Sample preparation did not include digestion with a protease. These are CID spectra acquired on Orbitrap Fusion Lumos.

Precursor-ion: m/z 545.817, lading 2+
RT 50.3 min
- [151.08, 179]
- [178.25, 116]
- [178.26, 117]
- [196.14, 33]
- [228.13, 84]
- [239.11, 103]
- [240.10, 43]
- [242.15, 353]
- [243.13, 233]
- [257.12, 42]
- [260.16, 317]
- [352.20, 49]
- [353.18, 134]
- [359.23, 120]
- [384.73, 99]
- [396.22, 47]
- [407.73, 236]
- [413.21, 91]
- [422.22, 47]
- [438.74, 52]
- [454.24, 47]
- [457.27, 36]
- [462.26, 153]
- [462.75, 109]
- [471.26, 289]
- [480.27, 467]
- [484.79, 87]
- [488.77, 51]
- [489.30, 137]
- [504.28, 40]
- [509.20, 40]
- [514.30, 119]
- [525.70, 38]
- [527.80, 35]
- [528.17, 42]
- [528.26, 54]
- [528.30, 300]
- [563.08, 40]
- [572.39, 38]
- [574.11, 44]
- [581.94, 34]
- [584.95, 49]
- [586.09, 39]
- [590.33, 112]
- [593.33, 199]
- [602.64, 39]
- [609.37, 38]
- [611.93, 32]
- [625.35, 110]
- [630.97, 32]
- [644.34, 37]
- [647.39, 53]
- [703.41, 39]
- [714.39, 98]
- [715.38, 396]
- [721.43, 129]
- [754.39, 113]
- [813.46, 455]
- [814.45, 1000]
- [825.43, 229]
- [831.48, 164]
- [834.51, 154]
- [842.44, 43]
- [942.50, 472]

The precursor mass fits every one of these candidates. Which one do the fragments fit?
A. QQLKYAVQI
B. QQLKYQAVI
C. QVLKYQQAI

QQLKYAVQI, candidate A. Matching the b and y ions to the spectrum gives 8 for A, 5 for B and 2 for C.

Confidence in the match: 99%
Interpreted peaks: 228.13: int. VQ | 239.11: b2-H2O | 240.10: b2-NH3 | 242.15: y2-H2O | 243.13: y2-NH3 | 257.12: b2 | 260.16: y2 | 352.20: b3-H2O | 353.18: b3-NH3 | 359.23: y3 | 407.73: b7-NH3++ | 471.26: b8-H2O++ | 480.27: b8++ | 593.33: y5 | 644.34: b5-NH3 | 714.39: b6-H2O | 715.38: b6-NH3 | 721.43: y6 | 813.46: b7-H2O | 814.45: b7-NH3 | 831.48: b7 | 834.51: y7 | 942.50: b8-NH3